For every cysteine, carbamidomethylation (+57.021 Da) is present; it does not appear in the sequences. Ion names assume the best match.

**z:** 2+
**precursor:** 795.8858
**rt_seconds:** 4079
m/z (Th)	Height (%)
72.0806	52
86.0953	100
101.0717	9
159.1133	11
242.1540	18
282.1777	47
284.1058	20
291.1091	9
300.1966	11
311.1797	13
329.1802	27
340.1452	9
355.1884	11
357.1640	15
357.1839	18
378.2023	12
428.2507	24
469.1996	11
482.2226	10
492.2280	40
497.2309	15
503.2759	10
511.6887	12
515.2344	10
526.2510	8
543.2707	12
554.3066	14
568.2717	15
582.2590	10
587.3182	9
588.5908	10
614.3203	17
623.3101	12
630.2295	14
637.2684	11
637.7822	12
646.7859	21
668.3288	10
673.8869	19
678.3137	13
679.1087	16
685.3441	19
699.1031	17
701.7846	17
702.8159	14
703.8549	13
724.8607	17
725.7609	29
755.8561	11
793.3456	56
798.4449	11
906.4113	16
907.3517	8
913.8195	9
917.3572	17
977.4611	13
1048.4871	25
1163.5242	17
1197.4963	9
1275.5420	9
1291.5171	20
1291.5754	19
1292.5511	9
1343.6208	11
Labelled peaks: 492.2280 y4, 678.3137 y5, 793.3456 y6, 906.4113 y7, 977.4611 y8, 1048.4871 y9, 1163.5242 y10, 582.2590 y10²⁺, 1291.5754 y11, 300.1966 b3, 428.2507 b4, 543.2707 b5, 614.3203 b6, 685.3441 b7, 798.4449 b8, 1343.6208 b12, 637.7822 y11-NH3²⁺, 282.1777 b3-H2O, 526.2510 b5-NH3, 668.3288 b7-NH3, 159.1133 a2, 329.1802 SIQ internal, 72.0806 imm(V), 86.0953 imm(L/I), 101.0717 imm(Q)
Call: VSIQDAAIDWDETK 99%
Elemental formula: C69H107N17O26
Monoisotopic mass: 1589.7573 Da
Bond coverage: 9 of 13
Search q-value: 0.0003
Protein match: Type I phosphodiesterase/nucleotide pyrophosphatase (HFX_1586, I3R4Y2)
Protein positions: 318-331
Taxon: Haloferax mediterranei
Precursor neutral mass: 1589.757 Da
Residues the ladder does not order: V1-I3, D11-E12, T13-K14

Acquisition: Sample: Haloferax mediterranei ATCC 33500. Sample conditions: strain: R-4 (ATCC 33500); material: membrane fraction (detergent micelles); genotype: wild type; treatment: anaerobic with 50 mM nitrate (denitrifying); time: 6 days anaerobic incubation; medium: 20% salt water with 0.5% yeast extract; extract: Triton X-100 solubilised membrane proteins; method: reversed-phase peptide LC, positive ESI QTOF, Auto MS/MS. Digested with trypsin. Precursors were fragmented using CID.